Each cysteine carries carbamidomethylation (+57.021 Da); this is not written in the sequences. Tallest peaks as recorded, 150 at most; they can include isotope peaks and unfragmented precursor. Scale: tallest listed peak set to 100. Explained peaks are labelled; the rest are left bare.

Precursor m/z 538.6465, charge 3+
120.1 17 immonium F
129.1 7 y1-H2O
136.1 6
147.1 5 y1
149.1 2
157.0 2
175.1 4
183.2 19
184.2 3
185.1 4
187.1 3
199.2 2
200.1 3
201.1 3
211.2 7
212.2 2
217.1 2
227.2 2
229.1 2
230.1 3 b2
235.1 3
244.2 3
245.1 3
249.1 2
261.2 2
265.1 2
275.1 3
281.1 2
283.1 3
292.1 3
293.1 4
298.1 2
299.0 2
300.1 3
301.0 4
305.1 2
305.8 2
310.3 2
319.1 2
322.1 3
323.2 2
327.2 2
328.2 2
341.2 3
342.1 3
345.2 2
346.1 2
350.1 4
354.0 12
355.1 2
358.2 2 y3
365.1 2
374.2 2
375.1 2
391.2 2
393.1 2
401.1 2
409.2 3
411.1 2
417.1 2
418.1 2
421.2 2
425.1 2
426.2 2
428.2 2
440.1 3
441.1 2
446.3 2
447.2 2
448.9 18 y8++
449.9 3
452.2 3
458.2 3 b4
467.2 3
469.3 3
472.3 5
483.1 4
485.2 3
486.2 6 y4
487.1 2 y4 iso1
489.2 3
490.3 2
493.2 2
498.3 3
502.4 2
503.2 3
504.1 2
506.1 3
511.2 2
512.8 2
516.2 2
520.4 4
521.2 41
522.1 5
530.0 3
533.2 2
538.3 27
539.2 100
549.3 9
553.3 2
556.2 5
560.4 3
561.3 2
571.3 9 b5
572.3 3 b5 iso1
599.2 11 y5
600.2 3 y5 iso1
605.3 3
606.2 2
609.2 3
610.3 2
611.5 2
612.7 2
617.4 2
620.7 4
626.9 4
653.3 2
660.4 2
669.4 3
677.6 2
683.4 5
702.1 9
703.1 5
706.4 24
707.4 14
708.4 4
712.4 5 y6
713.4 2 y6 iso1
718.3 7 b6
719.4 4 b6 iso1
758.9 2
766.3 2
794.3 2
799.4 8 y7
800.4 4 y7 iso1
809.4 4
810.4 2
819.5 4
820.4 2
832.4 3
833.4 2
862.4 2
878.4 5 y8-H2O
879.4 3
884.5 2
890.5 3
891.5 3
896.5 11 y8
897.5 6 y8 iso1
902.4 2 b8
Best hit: TKIDLFPSLLQNPK
Match confidence: firm
Modifications: none
Monoisotopic mass: 1612.9188 Da
Mass error: -0.7 ppm
Matched intensity: 20%
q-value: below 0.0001
Neutral mass: 1612.918 Da

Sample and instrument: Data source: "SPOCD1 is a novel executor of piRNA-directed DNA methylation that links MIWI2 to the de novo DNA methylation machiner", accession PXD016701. Biological source: Mus musculus. Conditions of this sample: material: foetal testis; time: embryonic day 16.5; genotype: Spocd1 HA-tagged (Spocd1HA/+); treatment: benzonase; extract: anti-HA immunoprecipitation. The protease used was trypsin. MS2 spectra: HCD, acquired on Orbitrap Fusion Lumos. Fragment tolerance: 0.5 m/z.